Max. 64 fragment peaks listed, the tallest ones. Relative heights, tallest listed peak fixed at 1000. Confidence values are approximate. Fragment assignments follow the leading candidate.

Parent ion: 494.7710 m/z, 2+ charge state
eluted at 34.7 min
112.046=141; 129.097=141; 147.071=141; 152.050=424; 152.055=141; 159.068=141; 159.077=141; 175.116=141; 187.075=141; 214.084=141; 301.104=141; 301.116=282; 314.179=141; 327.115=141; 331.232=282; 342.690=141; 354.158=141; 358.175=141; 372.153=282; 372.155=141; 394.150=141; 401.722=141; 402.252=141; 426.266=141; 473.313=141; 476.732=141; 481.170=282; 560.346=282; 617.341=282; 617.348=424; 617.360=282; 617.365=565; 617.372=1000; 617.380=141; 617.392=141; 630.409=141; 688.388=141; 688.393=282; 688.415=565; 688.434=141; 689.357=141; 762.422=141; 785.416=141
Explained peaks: y3 +IAK (331.232); y5 +AA (473.313); y6 +S (560.346); y7 +G (617.360); y8 +A (688.393); y9++ +N (401.722); b3 +DAN (301.116); b4 +A (372.153); y9-NH3 (785.416); a2 (159.077)
Sequence: DANAGSAAIAK
P(correct): 90%
Alternative assignments: none close
Mods: none
Molecular formula: C40H69N13O16
Bond coverage: 6 of 10
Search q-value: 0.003
Taxon: Chlamydomonas reinhardtii
Neutral mass: 987.527 Da

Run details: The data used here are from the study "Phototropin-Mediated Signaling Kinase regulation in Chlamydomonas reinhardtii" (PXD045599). The sample originates from Chlamydomonas reinhardtii. The digestion used trypsin. Instrument: TripleTOF 5600.